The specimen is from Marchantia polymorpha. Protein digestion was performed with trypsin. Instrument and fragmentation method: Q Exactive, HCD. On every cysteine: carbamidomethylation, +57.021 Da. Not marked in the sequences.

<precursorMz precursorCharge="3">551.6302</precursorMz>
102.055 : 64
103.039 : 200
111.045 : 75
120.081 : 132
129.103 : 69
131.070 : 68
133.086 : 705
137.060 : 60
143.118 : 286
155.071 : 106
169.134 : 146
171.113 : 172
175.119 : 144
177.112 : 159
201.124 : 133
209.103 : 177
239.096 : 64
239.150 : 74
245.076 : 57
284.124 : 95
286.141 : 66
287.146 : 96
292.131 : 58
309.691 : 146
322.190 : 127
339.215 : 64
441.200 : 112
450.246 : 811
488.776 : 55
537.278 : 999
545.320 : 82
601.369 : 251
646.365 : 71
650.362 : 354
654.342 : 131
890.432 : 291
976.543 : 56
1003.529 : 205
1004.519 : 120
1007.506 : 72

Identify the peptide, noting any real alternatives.
1. AHLQPVEDLISGFAR [0.99]

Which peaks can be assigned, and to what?
imm(E) = 102.055, imm(F) = 120.081, y1 = 175.119, int. IS = 201.124, b2 = 209.103, int. ED = 245.076, int. SGF = 292.131, b3 = 322.190, int. PVED = 441.200, b4 = 450.246, y5 = 537.278, b6 = 646.365, y6 = 650.362, b8 = 890.432, b9 = 1003.529, y9 = 1007.506

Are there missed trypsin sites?
No.

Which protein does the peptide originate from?
J domain-containing protein (AXG93_4101s1200, A0A176VC91), residues 506 to 520; the same sequence is also encoded elsewhere (other genes: 1).

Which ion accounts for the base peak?
mz=537.278; ion=y5; description=the last 5 residues (SGFAR), charge 1+

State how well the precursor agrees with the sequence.
Against the calculated m/z of 551.6300, the error is +0.3 ppm.